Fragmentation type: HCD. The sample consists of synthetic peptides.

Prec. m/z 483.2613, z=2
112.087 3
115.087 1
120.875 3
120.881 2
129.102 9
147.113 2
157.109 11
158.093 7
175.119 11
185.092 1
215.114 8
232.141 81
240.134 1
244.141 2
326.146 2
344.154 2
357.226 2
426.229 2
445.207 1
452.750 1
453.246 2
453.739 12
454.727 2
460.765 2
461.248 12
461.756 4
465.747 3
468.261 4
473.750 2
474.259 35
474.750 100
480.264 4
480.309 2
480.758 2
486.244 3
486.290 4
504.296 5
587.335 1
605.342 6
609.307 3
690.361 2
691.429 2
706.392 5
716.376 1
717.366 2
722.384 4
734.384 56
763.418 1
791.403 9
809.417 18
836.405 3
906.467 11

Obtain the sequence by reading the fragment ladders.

For the precursor at m/z 483.2613 in charge state 2+, the neutral mass is 964.508 Da.

y ladder as read from the C-terminus, with water plus a proton (19.018) as the base:
y1 175.119: +156.101 = R
y2 232.141: +57.022 = G
y ion 722.384: +490.243 = an unread stretch
y ion 809.417: +87.033 = S
Taking the last y ion from MH+ leaves 156.10 = R

In the b series, reading runs from the N-terminus and begins at a proton (1.007):
b2 244.141: +243.134 = possibly D + K, or R + S
b3 357.226: +113.085 = L/I
b4 504.296: +147.070 = F
b5 605.342: +101.046 = T
b6 734.384: +129.042 = E
b7 791.403: +57.019 = G
Last b ion to MH+ minus water: 156.10 = R

This spectrum was matched to RSLFTEGR, which has a computed mass of 964.509 Da. Caveat: nothing in these steps tells L from I.

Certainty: 0.99
Identified fragments: p-NH3 2+ = 474.750, y2 = 232.141, b6 = 734.384, p-H2O 2+ = 474.259, y7 = 809.417, y1 = 175.119, y1-H2O = 157.109, b7 = 791.403, y2-NH3 = 215.114, y1-NH3 = 158.093, b5 = 605.342, b4 = 504.296, a6 = 706.392, y6 = 722.384, immonium R-NH3 = 112.087, b3 = 357.226, y3-NH3 = 344.154, b2 = 244.141, y4-NH3 = 445.207, b5-H2O = 587.335, b6-H2O = 716.376